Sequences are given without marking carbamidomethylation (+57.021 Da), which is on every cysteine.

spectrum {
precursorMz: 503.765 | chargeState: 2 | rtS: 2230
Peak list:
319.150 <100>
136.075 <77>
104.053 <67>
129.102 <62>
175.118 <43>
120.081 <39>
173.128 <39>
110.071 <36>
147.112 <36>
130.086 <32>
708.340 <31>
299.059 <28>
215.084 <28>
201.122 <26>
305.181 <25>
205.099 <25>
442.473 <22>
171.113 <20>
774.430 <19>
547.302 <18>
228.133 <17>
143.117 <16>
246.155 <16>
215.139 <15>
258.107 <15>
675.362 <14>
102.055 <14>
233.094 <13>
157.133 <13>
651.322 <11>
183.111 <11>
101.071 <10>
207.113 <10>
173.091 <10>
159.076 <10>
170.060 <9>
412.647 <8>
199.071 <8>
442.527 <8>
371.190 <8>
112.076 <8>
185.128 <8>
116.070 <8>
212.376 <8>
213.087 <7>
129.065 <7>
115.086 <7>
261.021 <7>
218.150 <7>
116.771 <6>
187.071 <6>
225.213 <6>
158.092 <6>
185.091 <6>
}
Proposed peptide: MTVQELSAK
Certainty: very strong
Mods: none
Calculated mass: 1005.5165 Da
Intensity explained: 36%
Cleavages seen: 6 of 8
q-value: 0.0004
Measured neutral mass: 1005.515 Da
Interpreted peaks: 147.112 [y_1], 218.150 [y_2], 305.181 [y_3], 547.302 [y_5], 675.362 [y_6], 774.430 [y_7], 233.094 [b_2], 129.102 [y_1-H2O], 130.086 [y_1-NH3], 201.122 [y_2-NH3], 215.084 [b_2-H2O], 205.099 [a_2], 371.190 [internal QEL], 101.071 [imm Q], 102.055 [imm E], 104.053 [imm M]

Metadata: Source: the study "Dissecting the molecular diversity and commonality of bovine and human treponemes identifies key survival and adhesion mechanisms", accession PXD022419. Conditions of this sample: material: cell pellet. Digestion was done with trypsin. Instrument = Q Exactive.